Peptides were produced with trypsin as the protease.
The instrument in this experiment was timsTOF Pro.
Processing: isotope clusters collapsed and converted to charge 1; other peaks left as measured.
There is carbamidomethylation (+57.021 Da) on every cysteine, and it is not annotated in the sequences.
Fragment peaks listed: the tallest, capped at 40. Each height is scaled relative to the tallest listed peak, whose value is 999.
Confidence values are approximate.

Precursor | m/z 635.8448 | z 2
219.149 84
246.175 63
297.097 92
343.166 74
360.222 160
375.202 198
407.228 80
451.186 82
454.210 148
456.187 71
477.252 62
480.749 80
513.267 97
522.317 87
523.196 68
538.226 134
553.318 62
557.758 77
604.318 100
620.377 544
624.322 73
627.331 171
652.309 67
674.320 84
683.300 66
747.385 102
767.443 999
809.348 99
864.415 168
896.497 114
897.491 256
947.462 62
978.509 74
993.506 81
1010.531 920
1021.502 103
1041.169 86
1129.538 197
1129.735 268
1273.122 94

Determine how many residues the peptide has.
10 residues.

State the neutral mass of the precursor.
Result 1269.675 Da; calc: (m/z − 1.00728) × 2.

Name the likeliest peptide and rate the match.
1) FLNEFFLNVK (99%)

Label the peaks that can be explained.
y6+ (767.443); y8+ (1010.531); y5+ (620.377); b3+ (375.202); precursor-NH3++ (627.331); y3+ (360.222); internal NEFF (538.226); y7+ (896.497); y8-NH3+ (993.506)

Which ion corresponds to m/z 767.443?
At m/z 767.443: y6+, corresponding to the last 6 residues (FFLNVK), charge 1+.

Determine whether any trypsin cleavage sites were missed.
None present.